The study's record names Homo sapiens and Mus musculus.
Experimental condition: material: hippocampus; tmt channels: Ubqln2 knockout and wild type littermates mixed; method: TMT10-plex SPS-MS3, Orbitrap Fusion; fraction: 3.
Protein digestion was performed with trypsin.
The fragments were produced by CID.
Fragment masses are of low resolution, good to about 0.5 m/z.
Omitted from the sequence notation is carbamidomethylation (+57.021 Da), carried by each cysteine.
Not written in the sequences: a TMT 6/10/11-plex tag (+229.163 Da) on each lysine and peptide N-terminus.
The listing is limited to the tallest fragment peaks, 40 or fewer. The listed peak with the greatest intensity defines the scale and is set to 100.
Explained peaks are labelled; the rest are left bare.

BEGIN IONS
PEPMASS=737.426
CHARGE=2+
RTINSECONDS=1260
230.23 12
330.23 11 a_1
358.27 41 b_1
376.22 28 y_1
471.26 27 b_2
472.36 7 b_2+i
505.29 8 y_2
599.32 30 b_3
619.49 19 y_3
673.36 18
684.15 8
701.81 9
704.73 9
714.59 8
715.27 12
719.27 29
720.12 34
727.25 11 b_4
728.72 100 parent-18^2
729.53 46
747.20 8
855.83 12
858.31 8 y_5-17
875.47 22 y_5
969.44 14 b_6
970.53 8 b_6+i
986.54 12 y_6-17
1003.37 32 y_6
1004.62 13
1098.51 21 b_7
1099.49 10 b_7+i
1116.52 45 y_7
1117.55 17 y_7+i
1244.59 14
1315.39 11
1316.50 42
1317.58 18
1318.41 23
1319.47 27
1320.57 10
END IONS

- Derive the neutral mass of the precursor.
  The expression (m/z − 1.00728) × 2 evaluates to 1472.837 Da.

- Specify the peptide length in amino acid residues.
  The peptide is 8 residues long.

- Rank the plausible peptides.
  {"QLQQQNEK": "almost certain"}

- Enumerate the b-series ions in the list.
  b1, b2, b3, b4, b6 and b7.

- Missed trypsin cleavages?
  None present.

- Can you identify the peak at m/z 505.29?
  The ion observed at m/z 505.29 is y_2. It represents the last 2 residues (EK), charge 1+.